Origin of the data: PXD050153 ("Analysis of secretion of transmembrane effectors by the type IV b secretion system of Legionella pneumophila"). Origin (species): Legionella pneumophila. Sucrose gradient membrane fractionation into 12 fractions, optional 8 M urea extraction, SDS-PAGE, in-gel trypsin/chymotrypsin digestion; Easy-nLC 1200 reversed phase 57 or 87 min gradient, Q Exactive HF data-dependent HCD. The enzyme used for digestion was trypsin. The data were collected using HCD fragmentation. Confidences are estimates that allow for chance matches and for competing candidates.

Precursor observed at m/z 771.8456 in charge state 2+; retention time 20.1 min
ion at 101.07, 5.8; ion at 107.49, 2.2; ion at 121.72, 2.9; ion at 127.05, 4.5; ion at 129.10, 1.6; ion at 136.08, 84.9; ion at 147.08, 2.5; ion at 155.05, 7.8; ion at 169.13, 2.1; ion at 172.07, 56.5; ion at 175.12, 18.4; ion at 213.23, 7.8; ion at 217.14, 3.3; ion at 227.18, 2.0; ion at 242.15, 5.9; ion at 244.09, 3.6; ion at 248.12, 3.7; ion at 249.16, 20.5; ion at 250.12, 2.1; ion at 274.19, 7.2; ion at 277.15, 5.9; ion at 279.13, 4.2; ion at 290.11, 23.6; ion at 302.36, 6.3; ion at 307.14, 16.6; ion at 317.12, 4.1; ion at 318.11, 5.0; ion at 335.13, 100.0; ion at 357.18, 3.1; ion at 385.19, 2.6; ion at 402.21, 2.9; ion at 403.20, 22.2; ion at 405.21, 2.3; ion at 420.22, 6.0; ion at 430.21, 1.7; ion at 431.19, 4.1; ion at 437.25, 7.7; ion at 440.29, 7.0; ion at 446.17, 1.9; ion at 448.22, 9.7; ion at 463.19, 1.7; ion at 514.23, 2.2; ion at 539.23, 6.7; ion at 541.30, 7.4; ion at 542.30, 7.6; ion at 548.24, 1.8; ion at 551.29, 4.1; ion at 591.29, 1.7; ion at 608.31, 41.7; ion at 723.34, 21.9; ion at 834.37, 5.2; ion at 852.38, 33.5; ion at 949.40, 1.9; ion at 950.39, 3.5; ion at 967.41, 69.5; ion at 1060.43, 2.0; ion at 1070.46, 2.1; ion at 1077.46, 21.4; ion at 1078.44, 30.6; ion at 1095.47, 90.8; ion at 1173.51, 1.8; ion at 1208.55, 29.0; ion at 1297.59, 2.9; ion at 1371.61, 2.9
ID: GNYIQDEDGNYVR (high, 99%)
PTMs: none | Molecular formula: C65H95N19O25 | Share of listed intensity explained: 85% | Observed mass: 1541.677 Da | Stretches of unproven order: G1-N2
Annotation: 101.07 is imm. Q, 136.08 is imm. Y, 155.05 is b2-17, 172.07 is b2, 175.12 is y1, 242.15 is internal-IQ, 244.09 is internal-QD, 249.16 is internal-YI-28, 274.19 is y2, 277.15 is internal-YI, 307.14 is a3, 317.12 is b3-18, 318.11 is b3-17, 335.13 is b3, 357.18 is internal-IQD, 405.21 is internal-YIQ, 420.22 is y3-17, 430.21 is b4-18, 431.19 is b4-17, 437.25 is y3, 448.22 is b4, 539.23 is y9-18(2+), 548.24 is y9(2+), 551.29 is y4, 591.29 is y5-17, 608.31 is y5, 723.34 is y6, 834.37 is y7-18, 852.38 is y7, 949.40 is y8-18, 950.39 is y8-17, 967.41 is y8, 1077.46 is y9-18, 1078.44 is y9-17, 1095.47 is y9, 1208.55 is y10, 1371.61 is y11